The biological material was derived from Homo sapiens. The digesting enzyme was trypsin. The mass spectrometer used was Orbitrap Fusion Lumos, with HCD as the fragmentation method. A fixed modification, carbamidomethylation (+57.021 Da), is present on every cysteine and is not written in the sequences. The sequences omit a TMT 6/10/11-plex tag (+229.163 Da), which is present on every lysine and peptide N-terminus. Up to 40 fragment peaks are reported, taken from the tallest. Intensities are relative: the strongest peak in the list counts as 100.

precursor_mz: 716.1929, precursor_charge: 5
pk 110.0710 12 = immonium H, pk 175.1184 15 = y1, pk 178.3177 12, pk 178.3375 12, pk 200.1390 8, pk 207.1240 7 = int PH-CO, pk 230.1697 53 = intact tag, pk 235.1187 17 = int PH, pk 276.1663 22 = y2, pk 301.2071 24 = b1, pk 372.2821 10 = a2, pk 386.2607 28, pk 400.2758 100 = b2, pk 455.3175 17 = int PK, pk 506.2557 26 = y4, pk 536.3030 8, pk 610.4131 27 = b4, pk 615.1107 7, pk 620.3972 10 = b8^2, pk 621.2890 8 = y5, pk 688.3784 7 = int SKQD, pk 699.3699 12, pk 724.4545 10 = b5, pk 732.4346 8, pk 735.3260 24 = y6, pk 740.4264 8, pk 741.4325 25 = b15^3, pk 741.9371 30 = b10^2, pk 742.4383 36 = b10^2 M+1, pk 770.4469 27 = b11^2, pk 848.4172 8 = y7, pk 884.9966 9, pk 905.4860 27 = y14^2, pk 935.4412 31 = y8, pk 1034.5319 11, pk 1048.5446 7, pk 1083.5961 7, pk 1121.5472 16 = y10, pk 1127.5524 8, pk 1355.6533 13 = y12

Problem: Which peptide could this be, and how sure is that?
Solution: AVPLNASKQDGPMPKPHSVSLNDTETR
Chance of being right: 0.99

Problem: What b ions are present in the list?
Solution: b1, b2, b4, b5, b8, b10, b11 and b15.

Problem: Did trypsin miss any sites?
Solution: 1 found, after K8.

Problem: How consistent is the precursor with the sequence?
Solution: From the calculated m/z, 716.1940, an error of -1.6 ppm follows.

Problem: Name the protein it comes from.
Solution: Vesicle-associated membrane protein-associated protein A (VAPA, Q9P0L0), residues 147 to 173.